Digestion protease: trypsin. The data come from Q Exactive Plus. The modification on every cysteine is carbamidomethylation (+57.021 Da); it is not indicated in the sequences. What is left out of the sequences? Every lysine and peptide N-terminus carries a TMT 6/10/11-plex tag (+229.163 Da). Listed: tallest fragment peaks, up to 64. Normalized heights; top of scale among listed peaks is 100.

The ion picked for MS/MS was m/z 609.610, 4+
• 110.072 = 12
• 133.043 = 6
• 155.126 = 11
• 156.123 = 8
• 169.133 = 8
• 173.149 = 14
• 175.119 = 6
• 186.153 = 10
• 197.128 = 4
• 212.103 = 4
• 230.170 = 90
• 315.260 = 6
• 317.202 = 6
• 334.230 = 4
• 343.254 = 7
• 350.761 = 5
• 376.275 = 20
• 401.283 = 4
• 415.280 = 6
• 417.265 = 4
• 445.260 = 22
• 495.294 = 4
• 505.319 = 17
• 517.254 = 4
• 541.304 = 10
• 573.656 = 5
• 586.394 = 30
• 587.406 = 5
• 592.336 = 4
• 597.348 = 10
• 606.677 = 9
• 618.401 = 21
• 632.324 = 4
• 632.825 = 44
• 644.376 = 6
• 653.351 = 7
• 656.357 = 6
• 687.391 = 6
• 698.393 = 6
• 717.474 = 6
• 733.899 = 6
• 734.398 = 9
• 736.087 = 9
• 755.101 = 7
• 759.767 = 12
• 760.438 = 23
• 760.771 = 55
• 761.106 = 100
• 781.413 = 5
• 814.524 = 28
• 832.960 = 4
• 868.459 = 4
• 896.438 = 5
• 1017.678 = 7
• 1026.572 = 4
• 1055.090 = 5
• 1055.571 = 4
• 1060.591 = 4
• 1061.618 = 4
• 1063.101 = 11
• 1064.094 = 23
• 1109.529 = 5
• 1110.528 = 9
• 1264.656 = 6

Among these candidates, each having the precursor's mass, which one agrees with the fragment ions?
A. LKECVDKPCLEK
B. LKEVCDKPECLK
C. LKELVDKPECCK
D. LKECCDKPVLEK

D

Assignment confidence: confident
Peak labels:
mz,ion
133.043,imm. C(cam)
230.170,whole tag
315.260,a1
343.254,b1
350.761,b2++
376.275,y1
415.280,b3++
495.294,b4++
505.319,y2
541.304,b7+++
573.656,b8+++
586.394,y6++
606.677,b9+++
618.401,y3
632.825,b6++
644.376,b10+++
687.391,b11+++
698.393,y11+++
717.474,y4
814.524,y5
868.459,y10++
1264.656,b6